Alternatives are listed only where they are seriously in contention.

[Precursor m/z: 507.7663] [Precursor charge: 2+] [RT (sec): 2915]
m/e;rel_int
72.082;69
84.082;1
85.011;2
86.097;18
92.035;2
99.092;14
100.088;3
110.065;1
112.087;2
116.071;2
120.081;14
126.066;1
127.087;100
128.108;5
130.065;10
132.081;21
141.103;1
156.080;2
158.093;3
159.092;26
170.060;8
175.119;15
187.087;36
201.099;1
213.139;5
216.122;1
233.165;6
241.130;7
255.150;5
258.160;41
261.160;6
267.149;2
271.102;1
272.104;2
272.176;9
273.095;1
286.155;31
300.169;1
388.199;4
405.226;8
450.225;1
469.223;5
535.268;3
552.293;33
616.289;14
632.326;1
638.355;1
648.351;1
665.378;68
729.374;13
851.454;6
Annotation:
m/z 175.119: y1
m/z 469.223: y3
m/z 616.289: y4
m/z 729.374: y5
m/z 286.155: b2
m/z 158.093: y1-NH3
m/z 405.226: y3-CH4SO
m/z 552.293: y4-CH4SO
m/z 665.378: y5-CH4SO
m/z 851.454: y6-CH4SO
m/z 258.160: a2
m/z 72.082: Imm-V
m/z 86.097: Imm-L/I
m/z 112.087: Imm-R-NH3
m/z 120.081: Imm-F
m/z 159.092: Imm-W
Top candidate: VWLFFM[+15.9949]R
P(correct): 0.98
PTMs: oxidation on M6 | Monoisotopic mass: 1013.5157 Da | Error: +2.3 ppm | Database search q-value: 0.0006 | Organism: Homo sapiens

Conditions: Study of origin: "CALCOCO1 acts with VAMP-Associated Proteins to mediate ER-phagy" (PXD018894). This one is from Homo sapiens. Sample details: strain: Flp-In T-REx HEK293; material: cell lysate; genotype: stable expression of EGFP-CALCOCO1; treatment: bait: EGFP-CALCOCO1; extract: GFP immunoprecipitate. The proteins underwent trypsin digestion. Mass spectrometer: Q Exactive. Fragmentation method: HCD.